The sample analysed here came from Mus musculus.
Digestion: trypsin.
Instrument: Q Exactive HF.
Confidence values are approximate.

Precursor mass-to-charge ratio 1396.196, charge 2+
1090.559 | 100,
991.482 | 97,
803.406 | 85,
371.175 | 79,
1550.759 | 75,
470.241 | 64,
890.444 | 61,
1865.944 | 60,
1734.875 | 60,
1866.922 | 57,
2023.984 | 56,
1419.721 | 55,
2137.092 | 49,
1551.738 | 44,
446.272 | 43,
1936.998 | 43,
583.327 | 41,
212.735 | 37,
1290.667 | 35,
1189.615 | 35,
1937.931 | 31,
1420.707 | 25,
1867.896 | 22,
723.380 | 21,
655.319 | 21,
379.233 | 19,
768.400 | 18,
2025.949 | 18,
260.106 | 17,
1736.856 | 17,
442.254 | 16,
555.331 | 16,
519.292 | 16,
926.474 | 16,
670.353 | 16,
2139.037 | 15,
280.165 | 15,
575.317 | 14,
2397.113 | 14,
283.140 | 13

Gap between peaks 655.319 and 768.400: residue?
Between the peaks lies a gap of 113.081, matching leucine or isoleucine (L/I), for which the residue mass is 113.084.

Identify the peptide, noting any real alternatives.
GQPLC[Carbamidomethyl]VLSAMK[Propionyl]METVVTSPMEGTIR
Chance of being right: 0.90
Competing matches: none in contention

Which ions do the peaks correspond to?
y4: 446.272
y5: 575.317
y7: 803.406
y8: 890.444
y9: 991.482
y10: 1090.559
y11: 1189.615
y12: 1290.667
y13: 1419.721
y14: 1550.759
y15: 1734.875
y16: 1865.944
y18: 2023.984
y19: 2137.092
b3: 283.140
b6: 655.319
b7: 768.400
b9: 926.474
internal-C[Carbamidomethyl]V: 260.106
internal-PLC[Carbamidomethyl]: 371.175
internal-PLC[Carbamidomethyl]V: 470.241
internal-PLC[Carbamidomethyl]VL: 583.327

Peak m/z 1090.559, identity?
m/z 1090.559 represents y10, namely the last 10 residues (VTSPMEGTIR), charge 1+.

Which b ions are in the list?
b3, b6, b7 and b9.

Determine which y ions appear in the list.
y4, y5, y7, y8, y9, y10, y11, y12, y13, y14, y15, y16, y18 and y19.